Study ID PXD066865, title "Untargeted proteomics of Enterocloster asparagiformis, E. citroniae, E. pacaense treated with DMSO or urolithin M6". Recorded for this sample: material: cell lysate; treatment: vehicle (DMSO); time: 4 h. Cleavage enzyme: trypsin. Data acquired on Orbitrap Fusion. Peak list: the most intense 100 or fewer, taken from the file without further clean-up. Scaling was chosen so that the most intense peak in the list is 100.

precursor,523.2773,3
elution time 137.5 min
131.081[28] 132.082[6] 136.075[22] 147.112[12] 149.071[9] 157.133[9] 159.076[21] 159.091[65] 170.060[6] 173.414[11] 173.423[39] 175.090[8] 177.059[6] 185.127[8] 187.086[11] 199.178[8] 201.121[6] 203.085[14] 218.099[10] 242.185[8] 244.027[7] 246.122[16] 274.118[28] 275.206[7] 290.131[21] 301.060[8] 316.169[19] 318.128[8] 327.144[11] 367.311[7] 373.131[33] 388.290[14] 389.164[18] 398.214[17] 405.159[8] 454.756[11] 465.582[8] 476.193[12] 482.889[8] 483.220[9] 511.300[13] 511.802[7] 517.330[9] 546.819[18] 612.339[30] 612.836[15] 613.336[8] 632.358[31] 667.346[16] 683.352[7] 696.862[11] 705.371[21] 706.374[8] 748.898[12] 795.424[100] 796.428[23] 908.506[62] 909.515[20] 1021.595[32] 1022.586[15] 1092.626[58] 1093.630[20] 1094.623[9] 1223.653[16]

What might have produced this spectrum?
ASWMALIYDELKK
Assignment confidence: high

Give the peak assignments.
  131.08 a2+
  136.08 imm Y
  147.11 y1+
  157.13 int AL-CO
  159.08 b2+
  159.09 imm W
  175.09 int MA-CO
  185.13 int AL
  203.09 int MA
  242.19 int LK
  246.12 int SW-CO
  274.12 int SW
  275.21 y2+
  290.13 int WM-CO
  316.17 int MAL
  318.13 int WM
  327.14 b3-H2O+
  388.29 y3+
  389.16 int WMA
  398.21 y6++
  405.16 int SWM
  454.76 y7++
  476.19 b4+
  511.30 y8++
  511.80 y8++ isotope
  517.33 y4+
  546.82 y9++
  612.34 y10++
  612.84 y10++ isotope
  613.34 y10++ 2nd isotope
  632.36 y5+
  696.86 y11-NH3++
  705.37 y11++
  748.90 y12++
  795.42 y6+
  796.43 y6+ isotope
  908.51 y7+
  909.52 y7+ isotope
  1021.60 y8+
  1092.63 y9+
  1093.63 y9+ isotope
  1223.65 y10+

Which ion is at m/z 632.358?
m/z 632.358 is identified as y5+, representing the last 5 residues (DELKK), charge 1+.